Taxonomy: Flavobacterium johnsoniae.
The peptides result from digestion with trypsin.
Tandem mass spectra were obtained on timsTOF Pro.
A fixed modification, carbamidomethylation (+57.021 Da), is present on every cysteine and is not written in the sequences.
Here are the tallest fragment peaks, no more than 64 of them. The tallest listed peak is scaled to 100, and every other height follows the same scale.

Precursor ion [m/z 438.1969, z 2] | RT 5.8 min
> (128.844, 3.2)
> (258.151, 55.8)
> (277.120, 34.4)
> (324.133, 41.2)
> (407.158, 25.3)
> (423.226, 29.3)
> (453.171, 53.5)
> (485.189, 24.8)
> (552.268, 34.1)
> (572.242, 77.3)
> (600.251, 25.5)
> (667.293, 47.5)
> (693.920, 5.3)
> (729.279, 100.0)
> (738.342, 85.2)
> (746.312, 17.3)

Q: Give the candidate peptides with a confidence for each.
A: HADEFEK (prob. 99%)

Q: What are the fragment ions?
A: 423.226: y3 | 552.268: y4 | 667.293: y5 | 738.342: y6 | 324.133: b3 | 453.171: b4 | 600.251: b5 | 729.279: b6 | 277.120: internal EF

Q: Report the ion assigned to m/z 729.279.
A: It is b6 at m/z 729.279: the first 6 residues (HADEFE), charge 1+.

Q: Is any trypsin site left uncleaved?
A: Count: 0.

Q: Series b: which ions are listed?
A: b3, b4, b5 and b6.

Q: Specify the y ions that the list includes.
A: y3, y4, y5 and y6.